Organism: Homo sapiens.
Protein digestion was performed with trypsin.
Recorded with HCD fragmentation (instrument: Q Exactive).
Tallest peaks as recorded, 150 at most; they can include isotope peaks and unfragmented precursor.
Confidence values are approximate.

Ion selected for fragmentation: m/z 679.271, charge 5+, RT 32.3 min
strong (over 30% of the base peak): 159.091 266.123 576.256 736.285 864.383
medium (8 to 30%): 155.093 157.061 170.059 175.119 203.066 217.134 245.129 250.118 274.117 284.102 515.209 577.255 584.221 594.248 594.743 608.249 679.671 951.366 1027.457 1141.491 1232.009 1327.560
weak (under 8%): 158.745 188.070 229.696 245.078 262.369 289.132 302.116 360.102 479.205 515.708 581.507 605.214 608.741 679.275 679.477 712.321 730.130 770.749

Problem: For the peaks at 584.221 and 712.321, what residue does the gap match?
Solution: Peak-to-peak difference 128.100; matches lysine (K), residue mass 128.095.

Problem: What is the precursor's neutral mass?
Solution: Computed: 3391.319 Da. Method: (m/z − 1.00728) × 5.

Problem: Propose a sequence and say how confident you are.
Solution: HQSAC(+57.02)KDSDWPFC(+57.02)SDEDWNYKC(+57.02)PSGC(+57.02)R - 0.99

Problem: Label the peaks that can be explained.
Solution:
y1	175.119
y4	479.205
y5	576.256
y6	736.285
y7	864.383
y8	1027.457
y9	1141.491
y10	1327.560
b2	266.123
b5	584.221
b6	712.321
b9^2	515.209
b10^2	608.249
b5-NH3^2	284.102
p^5	679.275
internal-DS	203.066
internal-PF-CO	217.134
internal-DE	245.078
internal-PF	245.129
internal-DW-CO	274.117
internal-C(+57.02)K	289.132
internal-DW	302.116
internal-DED	360.102
immonium W	159.091
b9^2 isotope	515.708
y5 isotope	577.255
p^5 isotope	679.477
p^5 2nd isotope	679.671

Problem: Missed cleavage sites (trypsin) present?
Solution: Missed cleavage count: 2; located after K6 and K21.